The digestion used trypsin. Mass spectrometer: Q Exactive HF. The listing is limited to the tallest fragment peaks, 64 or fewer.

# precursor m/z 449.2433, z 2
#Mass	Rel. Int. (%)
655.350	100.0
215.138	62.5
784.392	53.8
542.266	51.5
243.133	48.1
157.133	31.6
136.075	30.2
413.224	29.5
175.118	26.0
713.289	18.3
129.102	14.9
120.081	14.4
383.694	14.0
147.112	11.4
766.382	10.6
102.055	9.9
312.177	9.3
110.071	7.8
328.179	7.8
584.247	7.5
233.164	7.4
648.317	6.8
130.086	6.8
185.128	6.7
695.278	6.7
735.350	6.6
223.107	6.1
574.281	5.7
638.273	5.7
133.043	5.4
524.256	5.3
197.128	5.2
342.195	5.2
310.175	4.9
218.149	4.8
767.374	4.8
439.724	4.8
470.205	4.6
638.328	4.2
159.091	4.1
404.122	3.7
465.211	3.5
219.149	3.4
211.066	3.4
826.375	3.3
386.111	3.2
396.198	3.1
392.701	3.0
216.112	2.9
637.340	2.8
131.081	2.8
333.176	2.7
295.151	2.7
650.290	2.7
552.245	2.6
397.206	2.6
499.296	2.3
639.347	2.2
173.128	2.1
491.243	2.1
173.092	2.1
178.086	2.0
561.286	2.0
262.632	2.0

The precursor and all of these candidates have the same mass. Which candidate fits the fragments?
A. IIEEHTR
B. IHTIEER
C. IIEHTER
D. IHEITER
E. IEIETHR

Answer: E
How many b and y ions match? 5 for A, 3 for B, 4 for C, 3 for D and 9 for E.

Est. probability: 0.99
Peak assignments:
102.06  imm. E
110.07  imm. H
175.12  y1
215.14  a2
243.13  b2
262.63  y4-H2O^2
295.15  y2-NH3
312.18  y2
328.18  y5^2
383.69  y6-H2O^2
392.70  y6^2
396.20  y3-NH3
413.22  y3
524.26  y4-H2O
542.27  y4
637.34  y5-H2O
638.33  y5-NH3
655.35  y5
766.38  y6-H2O
784.39  y6